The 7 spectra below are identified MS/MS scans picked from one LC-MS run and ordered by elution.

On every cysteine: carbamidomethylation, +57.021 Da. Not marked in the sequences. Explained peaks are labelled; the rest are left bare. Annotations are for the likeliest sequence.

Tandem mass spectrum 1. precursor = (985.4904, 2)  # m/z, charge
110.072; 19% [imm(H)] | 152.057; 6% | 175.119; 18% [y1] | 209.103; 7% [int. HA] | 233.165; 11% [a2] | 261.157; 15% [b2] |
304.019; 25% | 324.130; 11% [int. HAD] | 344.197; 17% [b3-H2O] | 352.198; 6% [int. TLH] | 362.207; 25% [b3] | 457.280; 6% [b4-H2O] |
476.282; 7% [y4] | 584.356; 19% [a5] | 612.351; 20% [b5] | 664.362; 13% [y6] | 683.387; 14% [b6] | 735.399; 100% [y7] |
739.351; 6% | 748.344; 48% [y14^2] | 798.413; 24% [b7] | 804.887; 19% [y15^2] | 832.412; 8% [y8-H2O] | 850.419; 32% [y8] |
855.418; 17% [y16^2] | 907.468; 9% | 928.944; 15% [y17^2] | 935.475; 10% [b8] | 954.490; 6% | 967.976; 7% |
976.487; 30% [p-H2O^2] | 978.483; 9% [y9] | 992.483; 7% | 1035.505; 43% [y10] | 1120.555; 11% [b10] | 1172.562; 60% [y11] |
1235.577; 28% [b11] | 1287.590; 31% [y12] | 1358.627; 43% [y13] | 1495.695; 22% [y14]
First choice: IFTLHADHGQN[Deamidated]ASTTTVR
Reliability: very high, 99%
Modifications: deamidation on N11 | Elemental formula: C84H132N26O29 | Theoretical neutral mass: 1968.9654 Da | Error: +0.5 ppm

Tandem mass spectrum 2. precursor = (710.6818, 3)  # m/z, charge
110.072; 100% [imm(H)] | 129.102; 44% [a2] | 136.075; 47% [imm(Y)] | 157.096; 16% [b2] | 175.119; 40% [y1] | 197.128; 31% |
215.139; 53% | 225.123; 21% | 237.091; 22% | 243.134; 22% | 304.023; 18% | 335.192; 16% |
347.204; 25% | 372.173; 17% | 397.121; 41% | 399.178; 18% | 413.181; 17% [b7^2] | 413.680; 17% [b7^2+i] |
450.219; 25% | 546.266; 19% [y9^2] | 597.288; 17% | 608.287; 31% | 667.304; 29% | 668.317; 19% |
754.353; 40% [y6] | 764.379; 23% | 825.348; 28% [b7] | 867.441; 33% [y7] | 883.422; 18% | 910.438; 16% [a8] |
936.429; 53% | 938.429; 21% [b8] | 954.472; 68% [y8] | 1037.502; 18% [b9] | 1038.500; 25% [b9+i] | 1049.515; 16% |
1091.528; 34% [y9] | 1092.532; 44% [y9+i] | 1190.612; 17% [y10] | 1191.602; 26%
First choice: GVAHYCHIVHSLSPMTYR picked at isotope +2
Reliability: high, 90%
Modifications: only the fixed ones | Elemental formula: C94H142N28O25S2 | Theoretical neutral mass: 2127.0142 Da

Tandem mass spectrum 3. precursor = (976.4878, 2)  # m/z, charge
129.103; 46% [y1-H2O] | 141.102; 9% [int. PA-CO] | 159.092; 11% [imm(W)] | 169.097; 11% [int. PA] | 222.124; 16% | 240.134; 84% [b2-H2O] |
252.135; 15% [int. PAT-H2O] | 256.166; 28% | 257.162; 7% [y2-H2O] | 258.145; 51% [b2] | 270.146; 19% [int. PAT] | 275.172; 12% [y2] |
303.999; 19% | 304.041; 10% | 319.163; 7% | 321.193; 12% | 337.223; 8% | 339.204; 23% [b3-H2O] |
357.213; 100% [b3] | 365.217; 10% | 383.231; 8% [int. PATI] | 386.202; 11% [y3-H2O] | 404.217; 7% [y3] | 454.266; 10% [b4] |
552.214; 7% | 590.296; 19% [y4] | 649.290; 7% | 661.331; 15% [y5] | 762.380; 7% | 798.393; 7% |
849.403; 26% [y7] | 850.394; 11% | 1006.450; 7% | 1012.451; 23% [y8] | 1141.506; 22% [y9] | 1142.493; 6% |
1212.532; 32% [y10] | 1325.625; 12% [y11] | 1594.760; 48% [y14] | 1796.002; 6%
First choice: EKVPATIAEYGMAWEQK picked at isotope +1
Reliability: very high, 99%
Modifications: none | Elemental formula: C88H135N21O27S | Theoretical neutral mass: 1949.9557 Da

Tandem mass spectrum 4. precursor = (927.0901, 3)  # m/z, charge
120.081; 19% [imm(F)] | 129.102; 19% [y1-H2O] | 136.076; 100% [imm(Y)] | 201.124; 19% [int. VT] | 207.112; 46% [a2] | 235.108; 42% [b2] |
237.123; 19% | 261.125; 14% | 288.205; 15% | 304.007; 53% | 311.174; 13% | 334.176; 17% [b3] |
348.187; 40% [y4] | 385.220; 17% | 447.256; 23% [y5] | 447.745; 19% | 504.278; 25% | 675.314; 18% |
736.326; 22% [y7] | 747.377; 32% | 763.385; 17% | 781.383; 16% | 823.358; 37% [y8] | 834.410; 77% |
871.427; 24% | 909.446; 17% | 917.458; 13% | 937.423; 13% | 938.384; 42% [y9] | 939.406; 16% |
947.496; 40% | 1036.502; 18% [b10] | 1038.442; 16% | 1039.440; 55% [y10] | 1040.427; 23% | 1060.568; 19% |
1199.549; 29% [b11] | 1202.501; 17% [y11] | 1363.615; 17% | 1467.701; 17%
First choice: SFVTSAEKADYYLTYTN[Deamidated]SCEVSGGK picked at isotope +1
Reliability: high, 90%
Modifications: deamidation on N17 | Elemental formula: C121H180N28O45S | Theoretical neutral mass: 2777.2378 Da

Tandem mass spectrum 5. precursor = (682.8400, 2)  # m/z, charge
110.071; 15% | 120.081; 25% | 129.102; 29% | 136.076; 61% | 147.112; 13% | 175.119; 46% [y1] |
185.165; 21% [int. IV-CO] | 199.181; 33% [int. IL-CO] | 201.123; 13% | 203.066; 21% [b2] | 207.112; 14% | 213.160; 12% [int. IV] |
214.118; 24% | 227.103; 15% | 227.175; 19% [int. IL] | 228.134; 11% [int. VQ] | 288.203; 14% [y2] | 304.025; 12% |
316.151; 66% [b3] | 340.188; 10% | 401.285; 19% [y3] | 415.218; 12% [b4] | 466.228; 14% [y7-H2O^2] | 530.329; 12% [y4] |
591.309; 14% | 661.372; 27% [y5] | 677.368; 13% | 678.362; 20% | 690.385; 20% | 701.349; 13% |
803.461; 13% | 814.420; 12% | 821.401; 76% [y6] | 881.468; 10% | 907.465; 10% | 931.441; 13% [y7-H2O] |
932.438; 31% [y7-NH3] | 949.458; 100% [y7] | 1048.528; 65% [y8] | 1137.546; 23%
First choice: SDIVQCMEILR picked at isotope +1
Reliability: very high, 99%
Modifications: only the fixed ones | Elemental formula: C56H98N16O19S2 | Theoretical neutral mass: 1362.6636 Da

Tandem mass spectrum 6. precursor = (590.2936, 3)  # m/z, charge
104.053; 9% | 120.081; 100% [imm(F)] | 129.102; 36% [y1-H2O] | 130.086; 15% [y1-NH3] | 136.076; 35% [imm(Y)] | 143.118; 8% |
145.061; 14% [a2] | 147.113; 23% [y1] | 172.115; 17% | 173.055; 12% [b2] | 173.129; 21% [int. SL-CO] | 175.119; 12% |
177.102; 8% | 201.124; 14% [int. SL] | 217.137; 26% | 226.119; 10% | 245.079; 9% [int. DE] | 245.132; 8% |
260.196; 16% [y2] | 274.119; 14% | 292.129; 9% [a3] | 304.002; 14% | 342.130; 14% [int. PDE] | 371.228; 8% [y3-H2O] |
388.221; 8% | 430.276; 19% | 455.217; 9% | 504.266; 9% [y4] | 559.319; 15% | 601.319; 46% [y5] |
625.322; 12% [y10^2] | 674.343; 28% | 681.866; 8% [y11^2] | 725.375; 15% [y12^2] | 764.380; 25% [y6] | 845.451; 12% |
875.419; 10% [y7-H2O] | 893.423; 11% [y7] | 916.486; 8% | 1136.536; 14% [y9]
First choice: N[Deamidated]GFSLLDKEYPDELK
Reliability: very high, 98%
Modifications: deamidation on N1 | Elemental formula: C80H121N17O28 | Theoretical neutral mass: 1767.8567 Da | Error: +1.3 ppm

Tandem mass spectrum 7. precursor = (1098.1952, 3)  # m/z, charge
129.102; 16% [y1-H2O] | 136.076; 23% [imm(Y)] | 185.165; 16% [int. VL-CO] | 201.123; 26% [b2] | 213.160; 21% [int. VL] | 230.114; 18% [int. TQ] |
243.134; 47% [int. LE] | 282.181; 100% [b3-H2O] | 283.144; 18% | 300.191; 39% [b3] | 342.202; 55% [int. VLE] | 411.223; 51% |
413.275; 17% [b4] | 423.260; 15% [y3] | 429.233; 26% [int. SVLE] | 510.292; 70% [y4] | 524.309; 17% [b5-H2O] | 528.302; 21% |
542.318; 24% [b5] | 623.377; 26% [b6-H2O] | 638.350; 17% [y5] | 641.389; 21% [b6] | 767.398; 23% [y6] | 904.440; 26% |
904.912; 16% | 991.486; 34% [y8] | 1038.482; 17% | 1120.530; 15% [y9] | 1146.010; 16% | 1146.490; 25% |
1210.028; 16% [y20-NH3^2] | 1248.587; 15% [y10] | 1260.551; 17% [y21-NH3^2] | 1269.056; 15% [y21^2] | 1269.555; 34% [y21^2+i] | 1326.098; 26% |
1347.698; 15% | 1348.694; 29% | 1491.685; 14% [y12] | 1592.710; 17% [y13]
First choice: LSVLEVITQQEQDSQTNEQESHEQSYLK picked at isotope +2
Reliability: high, 90%
Modifications: none | Elemental formula: C138H220N38O55 | Theoretical neutral mass: 3289.5586 Da

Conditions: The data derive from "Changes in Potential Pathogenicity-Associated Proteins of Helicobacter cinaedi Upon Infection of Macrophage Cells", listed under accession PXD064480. The specimen is from Helicobacter cinaedi CCUG 18818 = ATCC BAA-847. Experimental condition: strain: ATCC BAA-847. The peptides result from digestion with trypsin. What were the spectra measured on? Q Exactive HF.